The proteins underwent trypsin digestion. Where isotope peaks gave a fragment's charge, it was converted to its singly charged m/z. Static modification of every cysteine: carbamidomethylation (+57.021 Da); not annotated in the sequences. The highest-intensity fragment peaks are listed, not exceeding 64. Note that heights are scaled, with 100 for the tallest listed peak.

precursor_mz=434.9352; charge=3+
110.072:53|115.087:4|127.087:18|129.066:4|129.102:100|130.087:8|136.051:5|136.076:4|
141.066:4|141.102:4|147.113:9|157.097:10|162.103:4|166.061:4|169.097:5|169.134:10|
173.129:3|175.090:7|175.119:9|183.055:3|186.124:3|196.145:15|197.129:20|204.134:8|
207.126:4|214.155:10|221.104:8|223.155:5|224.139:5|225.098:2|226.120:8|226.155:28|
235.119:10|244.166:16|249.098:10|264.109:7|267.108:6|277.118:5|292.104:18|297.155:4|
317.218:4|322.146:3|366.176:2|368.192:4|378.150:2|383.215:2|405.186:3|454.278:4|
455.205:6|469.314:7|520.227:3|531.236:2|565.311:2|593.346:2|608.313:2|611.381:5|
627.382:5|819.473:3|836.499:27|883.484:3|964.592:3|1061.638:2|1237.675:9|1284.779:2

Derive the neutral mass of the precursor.
With 1.00728 as the proton mass, (m/z − 1.00728) × 3 = 1301.784 Da.

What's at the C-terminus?
The residue is lysine (K).

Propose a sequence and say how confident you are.
QLPKPQAAPKPK - almost certain, 99%

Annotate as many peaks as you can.
y1-H2O at 129.10, y1-NH3 at 130.09, y1 at 147.11, a2 at 214.16, b2-H2O at 224.14, y2-H2O at 226.16, y2 at 244.17, y4 at 469.31, y8-NH3 at 819.47, y8 at 836.50, y9 at 964.59, y10 at 1061.64

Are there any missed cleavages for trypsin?
Count: 0.

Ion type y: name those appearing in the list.
y1, y2, y4, y8, y9 and y10.

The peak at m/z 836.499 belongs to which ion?
mz=836.499; ion=y8; description=the last 8 residues (PQAAPKPK), charge 1+

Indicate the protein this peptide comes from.
ATP-citrate synthase (LOC118278502, A0A9R0F5G6, Spodoptera frugiperda), residues 442 to 453 (other genes whose proteins hold it: 1).